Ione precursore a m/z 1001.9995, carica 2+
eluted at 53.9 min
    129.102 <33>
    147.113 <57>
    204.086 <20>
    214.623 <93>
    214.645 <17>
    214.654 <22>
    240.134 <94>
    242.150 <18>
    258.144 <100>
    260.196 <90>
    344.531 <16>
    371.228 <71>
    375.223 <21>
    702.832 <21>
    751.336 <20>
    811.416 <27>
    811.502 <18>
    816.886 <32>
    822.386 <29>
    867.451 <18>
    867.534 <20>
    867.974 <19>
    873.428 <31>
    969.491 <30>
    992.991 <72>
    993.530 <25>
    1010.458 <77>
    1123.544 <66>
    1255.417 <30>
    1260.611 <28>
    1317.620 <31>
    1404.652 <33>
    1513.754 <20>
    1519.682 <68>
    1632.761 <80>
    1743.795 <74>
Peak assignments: b3 258.144; b3-18 240.134; y2 260.196; y16 1632.761; y10 1010.458; b18 1743.795; prec-18^2+ 992.991; b4 371.228; y15 1519.682; y11 1123.544; y1 147.113; y14 1404.652; y1-18 129.102; y16^2+ 816.886; y13 1317.620; y17^2+ 873.428; y8 822.386; y12 1260.611; b10 993.530; y3 375.223; y14^2+ 702.832; y7 751.336; b16 1513.754
Shortlist:
- GSIILDSGHLSTASSSDDLK [99%]
Formula: C83H139N23O34
Error: -0.5 ppm
Matched intensity: 77%
Cleavages seen: 14 of 19
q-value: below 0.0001
Protein match: Unconventional myosin-XVIIIa (Myo18a, Q9JMH9)
Position in protein: 88-107
Taxon: Mus musculus
Neutral mass: 2001.984 Da

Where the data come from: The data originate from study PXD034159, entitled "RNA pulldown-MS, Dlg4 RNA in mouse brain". The sample is from Mus musculus. The sample: material: brain lysate; extract: RNA pulldown eluate (biotin elution). Enzyme: trypsin. For these measurements the instrument was Q Exactive HF.